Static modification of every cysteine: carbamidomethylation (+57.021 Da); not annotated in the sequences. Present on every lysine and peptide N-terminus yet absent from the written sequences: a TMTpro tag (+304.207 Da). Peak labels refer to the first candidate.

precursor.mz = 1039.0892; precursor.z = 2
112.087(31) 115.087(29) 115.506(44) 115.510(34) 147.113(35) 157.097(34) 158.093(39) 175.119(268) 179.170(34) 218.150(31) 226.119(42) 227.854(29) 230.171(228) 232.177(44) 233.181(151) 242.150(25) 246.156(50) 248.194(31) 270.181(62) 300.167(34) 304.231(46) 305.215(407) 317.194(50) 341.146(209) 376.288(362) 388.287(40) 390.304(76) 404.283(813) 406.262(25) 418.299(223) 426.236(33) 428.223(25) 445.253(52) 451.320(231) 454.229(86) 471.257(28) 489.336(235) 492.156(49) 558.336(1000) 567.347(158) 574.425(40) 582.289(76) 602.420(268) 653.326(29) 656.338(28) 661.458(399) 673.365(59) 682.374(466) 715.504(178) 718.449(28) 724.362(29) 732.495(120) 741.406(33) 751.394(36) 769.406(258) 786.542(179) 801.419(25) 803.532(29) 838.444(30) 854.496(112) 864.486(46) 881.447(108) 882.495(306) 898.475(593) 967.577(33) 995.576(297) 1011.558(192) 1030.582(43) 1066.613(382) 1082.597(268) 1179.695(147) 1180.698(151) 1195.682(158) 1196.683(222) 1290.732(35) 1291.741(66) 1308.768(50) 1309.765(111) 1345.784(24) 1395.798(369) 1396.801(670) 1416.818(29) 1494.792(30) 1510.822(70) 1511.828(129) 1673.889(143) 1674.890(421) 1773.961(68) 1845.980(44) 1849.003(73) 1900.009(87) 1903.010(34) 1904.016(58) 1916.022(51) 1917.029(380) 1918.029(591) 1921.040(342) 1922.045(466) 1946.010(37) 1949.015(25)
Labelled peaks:
y1+ +R: 175.12
y2+ +A: 246.16
y3+ +A: 317.19
y4+ +Q: 445.25
y5+ +L: 558.34
y6+ +D: 673.37
y7+ +Q: 801.42
y8+ +P: 898.48
y9+ +L: 1011.56
y10+ +A: 1082.60
y11+ +L: 1195.68
y12+ +L: 1308.77
y13+ +S: 1395.80
y14+ +D: 1510.82
y15+ +Y: 1673.89
b1+ +V: 404.28
b2+ +Y: 567.35
b3+ +D: 682.37
b4+ +S: 769.41
b5+ +L: 882.50
b6+ +L: 995.58
b7+ +A: 1066.61
b8+ +L: 1179.70
y1-NH3+: 158.09
y3-NH3+: 300.17
y4-NH3+: 428.22
y6-NH3+: 656.34
y8-NH3+: 881.45
y12-NH3+: 1291.74
b4-H2O+: 751.39
b5-H2O+: 864.49
a1+: 376.29
a4+: 741.41
a5+: 854.50
a6+: 967.58
PQ internal: 226.12
LQ internal: 242.15
PQD internal: 341.15
LPQD internal: 454.23
PQDLQ internal: 582.29
PQDLQA internal: 653.33
immonium R-NH3: 112.09
whole tag: 305.22
b8+ isotope: 1180.70
y11+ isotope: 1196.68
y14+ isotope: 1511.83
Top hit: VYDSLLALPQDLQAAR, probability 99%
Modifications: only the fixed ones; Elemental formula: C87[13C]7H154N22[15N]2O28; Calculated mass: 2076.1540 Da; Explained intensity: 56%; Backbone bonds with an ion: 15 of 15; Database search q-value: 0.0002; Order not fixed by the main ion series: none

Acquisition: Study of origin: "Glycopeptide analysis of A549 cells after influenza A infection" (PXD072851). Recorded for this sample: organism: Homo sapiens; influenza A virus; strain: A549; material: cells; fraction: F13. Protein digestion was performed with trypsin. Which fragmentation method? HCD.